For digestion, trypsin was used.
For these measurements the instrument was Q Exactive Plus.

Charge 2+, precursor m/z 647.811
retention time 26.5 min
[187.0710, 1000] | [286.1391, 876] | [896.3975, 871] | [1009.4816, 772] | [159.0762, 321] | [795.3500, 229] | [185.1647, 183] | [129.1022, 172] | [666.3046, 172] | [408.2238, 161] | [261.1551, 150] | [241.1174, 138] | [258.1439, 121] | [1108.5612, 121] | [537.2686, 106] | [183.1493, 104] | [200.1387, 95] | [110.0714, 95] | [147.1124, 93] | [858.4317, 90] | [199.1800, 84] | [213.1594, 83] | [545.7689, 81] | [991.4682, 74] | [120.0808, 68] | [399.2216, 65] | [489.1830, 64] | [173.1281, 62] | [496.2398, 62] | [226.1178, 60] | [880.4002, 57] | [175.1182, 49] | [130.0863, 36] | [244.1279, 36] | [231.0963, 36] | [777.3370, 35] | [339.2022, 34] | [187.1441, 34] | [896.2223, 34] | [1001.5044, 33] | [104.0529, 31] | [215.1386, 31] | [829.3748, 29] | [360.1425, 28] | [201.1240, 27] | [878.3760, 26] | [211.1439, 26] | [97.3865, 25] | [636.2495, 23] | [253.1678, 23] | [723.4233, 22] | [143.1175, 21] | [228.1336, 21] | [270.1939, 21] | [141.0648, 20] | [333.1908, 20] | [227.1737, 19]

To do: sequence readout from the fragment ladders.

Precursor: m/z 647.811; charge: 2+; neutral mass: 1293.607 Da.

Stepping through the y ions from the C-terminus, beginning from water plus a proton (19.018):
y1 147.1124: +128.0946 = K
y2 261.1551: +114.0427 = N
y3 408.2238: +147.0687 = F
y4 537.2686: +129.0448 = E
y5 666.3046: +129.0360 = E
y6 795.3500: +129.0454 = E
y7 896.3975: +101.0475 = T
y8 1009.4816: +113.0841 = L/I
Going from the last y ion to the whole peptide (MH+): 285.13 = a mass that would fit E + R, or V + W

We read the b series from the N-terminus, starting from a proton (1.007):
b 187.0710: +186.0637 = a mass that would fit W, or A + D, or E + G
b 286.1391: +99.0681 = V
b 399.2216: +113.0825 = L/I

Partial sequence: [gap 186.0637]VLTEEEFNK. Leu and Ile weigh the same, so both are written L.

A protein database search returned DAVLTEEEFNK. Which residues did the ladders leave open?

186.0637: DA, 186.064 by calculation
Total: 1293.609 Da calculated, 1293.607 Da from the precursor.

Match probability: 99%
Marked peaks: 120.0808 is imm F | 129.1022 is y1-H2O | 130.0863 is y1-NH3 | 147.1124 is y1 | 159.0762 is a2 | 185.1647 is internal-VL-CO | 187.0710 is b2 | 187.1441 is internal-LT-CO | 213.1594 is internal-VL | 215.1386 is internal-LT | 231.0963 is internal-TE | 244.1279 is y2-NH3 | 258.1439 is a3 | 261.1551 is y2 | 286.1391 is b3 | 360.1425 is internal-TEE | 399.2216 is b4 | 408.2238 is y3 | 489.1830 is internal-TEEE | 496.2398 is y8-H2O²⁺ | 537.2686 is y4 | 545.7689 is y9-H2O²⁺ | 666.3046 is y5 | 777.3370 is y6-H2O | 795.3500 is y6 | 896.3975 is y7 | 991.4682 is y8-H2O | 1009.4816 is y8